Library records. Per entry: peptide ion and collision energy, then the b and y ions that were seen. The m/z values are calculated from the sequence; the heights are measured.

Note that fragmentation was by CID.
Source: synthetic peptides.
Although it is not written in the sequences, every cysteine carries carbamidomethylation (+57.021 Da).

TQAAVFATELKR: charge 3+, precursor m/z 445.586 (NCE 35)
mz 230.11 relInt 14 ann b2, mz 301.15 relInt 3 ann b3, mz 416.30 relInt 1 ann y3, mz 432.75 relInt 4 ann y7²⁺, mz 482.28 relInt 5 ann y8²⁺, mz 517.80 relInt 21 ann y9²⁺, mz 545.34 relInt 1 ann y4, mz 553.32 relInt 100 ann y10²⁺,
mz 617.35 relInt 6 ann y11²⁺

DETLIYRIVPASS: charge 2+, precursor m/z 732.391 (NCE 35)
mz 361.17 relInt 44 ann y4, mz 459.21 relInt 1 ann b4, mz 460.24 relInt 4 ann y5, mz 502.77 relInt 1 ann b8²⁺, mz 552.31 relInt 3 ann b9²⁺, mz 559.83 relInt 2 ann y10²⁺, mz 572.29 relInt 2 ann b5, mz 573.32 relInt 2 ann y6,
mz 600.83 relInt 4 ann b10²⁺, mz 610.36 relInt 1 ann y11²⁺, mz 636.35 relInt 2 ann b11²⁺, mz 674.88 relInt 2 ann y12²⁺, mz 679.87 relInt 11 ann b12²⁺, mz 891.46 relInt 3 ann b7, mz 892.49 relInt 7 ann y8, mz 1004.54 relInt 6 ann b8,
mz 1005.57 relInt 5 ann y9, mz 1103.61 relInt 100 ann b9, mz 1271.70 relInt 2 ann b11

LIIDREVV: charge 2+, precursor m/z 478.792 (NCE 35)
mz 217.15 relInt 2 ann y2, mz 227.18 relInt 33 ann b2, mz 340.26 relInt 4 ann b3, mz 365.71 relInt 7 ann y6²⁺, mz 370.72 relInt 3 ann b6²⁺, mz 420.25 relInt 37 ann b7²⁺, mz 422.25 relInt 2 ann y7²⁺, mz 455.29 relInt 3 ann b4,
mz 502.30 relInt 2 ann y4, mz 611.39 relInt 1 ann b5, mz 617.33 relInt 15 ann y5, mz 730.41 relInt 100 ann y6, mz 740.43 relInt 8 ann b6, mz 839.50 relInt 25 ann b7, mz 843.49 relInt 2 ann y7

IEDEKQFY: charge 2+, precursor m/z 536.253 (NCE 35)
mz 182.08 relInt 77 ann y1, mz 243.13 relInt 32 ann b2, mz 293.16 relInt 5 ann y4²⁺, mz 329.15 relInt 14 ann y2, mz 358.16 relInt 7 ann b3, mz 372.18 relInt 2 ann b6²⁺, mz 415.19 relInt 5 ann y6²⁺, mz 445.72 relInt 27 ann b7²⁺,
mz 457.21 relInt 5 ann y3, mz 479.71 relInt 7 ann y7²⁺, mz 487.20 relInt 7 ann b4, mz 585.30 relInt 9 ann y4, mz 615.30 relInt 5 ann b5, mz 714.35 relInt 9 ann y5, mz 743.36 relInt 16 ann b6, mz 829.37 relInt 100 ann y6,
mz 890.43 relInt 64 ann b7, mz 958.42 relInt 14 ann y7

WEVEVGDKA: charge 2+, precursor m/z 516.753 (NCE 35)
mz 218.15 relInt 6 ann y2, mz 316.13 relInt 55 ann b2, mz 333.18 relInt 6 ann y3, mz 359.19 relInt 2 ann y7²⁺, mz 390.20 relInt 28 ann y4, mz 415.20 relInt 19 ann b3, mz 423.71 relInt 6 ann y8²⁺, mz 472.23 relInt 9 ann b8²⁺,
mz 489.27 relInt 32 ann y5, mz 544.24 relInt 11 ann b4, mz 618.31 relInt 30 ann y6, mz 643.31 relInt 11 ann b5, mz 700.33 relInt 2 ann b6, mz 717.38 relInt 100 ann y7, mz 815.36 relInt 9 ann b7, mz 846.42 relInt 13 ann y8

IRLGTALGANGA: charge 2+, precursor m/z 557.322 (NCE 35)
mz 261.12 relInt 8 ann y3, mz 332.16 relInt 2 ann y4, mz 383.28 relInt 6 ann b3, mz 389.18 relInt 9 ann y5, mz 391.75 relInt 2 ann b8²⁺, mz 427.27 relInt 12 ann b9²⁺, mz 440.30 relInt 5 ann b4, mz 484.29 relInt 28 ann b10²⁺,
mz 500.78 relInt 6 ann y11²⁺, mz 502.26 relInt 9 ann y6, mz 512.80 relInt 100 ann b11²⁺, mz 541.35 relInt 7 ann b5, mz 573.30 relInt 3 ann y7, mz 612.38 relInt 17 ann b6, mz 674.35 relInt 2 ann y8, mz 725.47 relInt 40 ann b7,
mz 731.37 relInt 3 ann y9, mz 782.49 relInt 13 ann b8, mz 853.53 relInt 33 ann b9, mz 967.57 relInt 3 ann b10

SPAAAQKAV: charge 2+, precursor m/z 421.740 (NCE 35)
mz 185.09 relInt 28 ann b2, mz 189.12 relInt 14 ann y2, mz 256.13 relInt 42 ann b3, mz 258.66 relInt 3 ann y5²⁺, mz 294.18 relInt 2 ann y6²⁺, mz 317.22 relInt 18 ann y3, mz 327.17 relInt 56 ann b4, mz 329.70 relInt 23 ann y7²⁺,
mz 363.20 relInt 49 ann b8²⁺, mz 378.22 relInt 50 ann y8²⁺, mz 398.20 relInt 31 ann b5, mz 445.28 relInt 26 ann y4, mz 516.31 relInt 100 ann y5, mz 526.26 relInt 14 ann b6, mz 587.35 relInt 59 ann y6, mz 654.36 relInt 23 ann b7,
mz 658.39 relInt 52 ann y7, mz 725.39 relInt 24 ann b8

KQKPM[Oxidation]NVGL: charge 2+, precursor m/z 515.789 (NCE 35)
mz 189.12 relInt 4 ann y2, mz 257.16 relInt 21 ann b2, mz 288.19 relInt 4 ann y3, mz 372.20 relInt 16 ann b6²⁺, mz 385.26 relInt 43 ann b3, mz 402.23 relInt 6 ann y4, mz 421.73 relInt 69 ann b7²⁺, mz 450.24 relInt 34 ann b8²⁺,
mz 451.74 relInt 6 ann y8²⁺, mz 482.31 relInt 4 ann b4, mz 549.27 relInt 1 ann y5, mz 629.34 relInt 13 ann b5, mz 646.32 relInt 100 ann y6, mz 743.39 relInt 10 ann b6, mz 774.42 relInt 34 ann y7, mz 842.46 relInt 4 ann b7,
mz 899.48 relInt 1 ann b8, mz 902.48 relInt 41 ann y8